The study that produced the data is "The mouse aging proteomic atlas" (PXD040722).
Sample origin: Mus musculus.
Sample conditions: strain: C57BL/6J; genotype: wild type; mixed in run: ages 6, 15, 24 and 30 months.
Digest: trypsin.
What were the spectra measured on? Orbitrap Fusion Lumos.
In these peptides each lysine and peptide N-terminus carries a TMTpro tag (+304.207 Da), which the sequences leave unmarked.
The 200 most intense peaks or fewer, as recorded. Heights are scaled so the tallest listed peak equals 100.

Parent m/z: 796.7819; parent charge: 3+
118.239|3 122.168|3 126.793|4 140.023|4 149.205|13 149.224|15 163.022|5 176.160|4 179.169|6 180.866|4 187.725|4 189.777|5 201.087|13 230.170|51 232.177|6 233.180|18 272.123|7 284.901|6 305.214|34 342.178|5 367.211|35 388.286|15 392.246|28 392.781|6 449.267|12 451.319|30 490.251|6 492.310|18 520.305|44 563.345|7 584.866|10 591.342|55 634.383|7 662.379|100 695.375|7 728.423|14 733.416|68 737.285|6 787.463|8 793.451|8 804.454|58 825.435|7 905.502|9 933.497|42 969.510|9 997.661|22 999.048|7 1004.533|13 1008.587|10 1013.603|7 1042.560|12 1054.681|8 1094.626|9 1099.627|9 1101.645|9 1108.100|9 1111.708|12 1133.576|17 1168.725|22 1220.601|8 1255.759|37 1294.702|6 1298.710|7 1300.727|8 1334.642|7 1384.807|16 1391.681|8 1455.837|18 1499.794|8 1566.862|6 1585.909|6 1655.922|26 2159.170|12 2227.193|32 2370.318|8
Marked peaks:
201.087,int. AE
272.123,int. AAE
305.214,cleaved tag
392.246,b1+
449.267,b2+
451.319,y1+
492.310,a3+
520.305,b3+
563.345,a4+
584.866,y7++
591.342,b4+
634.383,a5+
662.379,b5+
728.423,y10++
733.416,b6+
804.454,b7+
905.502,a8+
933.497,b8+
969.510,b17++
997.661,y4+
999.048,y17++
1004.533,b9+
1054.681,y5+
1111.708,y6+
1133.576,b10+
1168.725,y7+
1220.601,b11+
1255.759,y8+
1334.642,b13+
1384.807,y9+
1391.681,b14+
1455.837,y10+
1566.862,y11-H2O+
1655.922,y12+
First choice: SGAAAAAEAESGGGGGKK (prob. 99%)
Modifications: only the fixed ones | Formula: C82[13C]21H173N23[15N]6O34 | Intensity explained: 66% | Backbone bonds with an ion: 15 of 17 | Neutral mass: 2387.324 Da | Specificity: one end was not made by the enzyme